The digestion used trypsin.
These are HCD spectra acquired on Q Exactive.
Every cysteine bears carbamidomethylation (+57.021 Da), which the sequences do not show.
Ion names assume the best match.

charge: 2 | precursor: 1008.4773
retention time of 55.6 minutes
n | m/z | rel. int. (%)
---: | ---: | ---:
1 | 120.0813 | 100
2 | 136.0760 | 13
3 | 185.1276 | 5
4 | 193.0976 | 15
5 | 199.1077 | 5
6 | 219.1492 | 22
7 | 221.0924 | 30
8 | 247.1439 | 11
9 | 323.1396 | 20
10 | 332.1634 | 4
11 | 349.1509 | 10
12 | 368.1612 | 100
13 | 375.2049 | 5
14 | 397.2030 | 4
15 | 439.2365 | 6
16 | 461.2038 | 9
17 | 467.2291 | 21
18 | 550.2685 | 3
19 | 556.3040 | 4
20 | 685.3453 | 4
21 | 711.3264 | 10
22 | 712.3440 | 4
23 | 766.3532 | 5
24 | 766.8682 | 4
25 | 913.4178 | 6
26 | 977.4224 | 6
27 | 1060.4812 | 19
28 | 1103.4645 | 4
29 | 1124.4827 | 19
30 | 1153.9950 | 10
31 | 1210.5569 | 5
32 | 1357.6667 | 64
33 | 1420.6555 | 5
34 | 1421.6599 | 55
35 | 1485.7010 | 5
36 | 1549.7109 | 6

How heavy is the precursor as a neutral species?
Evaluating 2 × (m/z − 1.00728) gives 2014.940 Da.

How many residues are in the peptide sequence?
Length: 17 residues.

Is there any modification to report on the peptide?
Yes, it is modified: oxidation on M16 and a heavy SILAC label on R17.

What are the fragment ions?
185.13 y1
332.16 y2
461.20 y3
977.42 y8
1124.48 y9
1421.66 y12
711.33 y12++
1549.71 y13
221.09 b2
368.16 b3
467.23 b4
1357.67 y12-CH4SO
766.35 y13-H2O++
193.10 a2
439.24 a4
199.11 internal-PT
219.15 internal-FV-CO
247.14 internal-FV
349.15 internal-FSN
375.20 internal-FVQ
120.08 immonium F
136.08 immonium Y

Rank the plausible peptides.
{"GYFVQPTVFSNVTDEM[+15.9949]R[+10.0083]": "99%"}

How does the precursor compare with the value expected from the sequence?
Calculated m/z: 1008.4740; error: +3.3 ppm.

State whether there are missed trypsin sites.
No missed cleavages.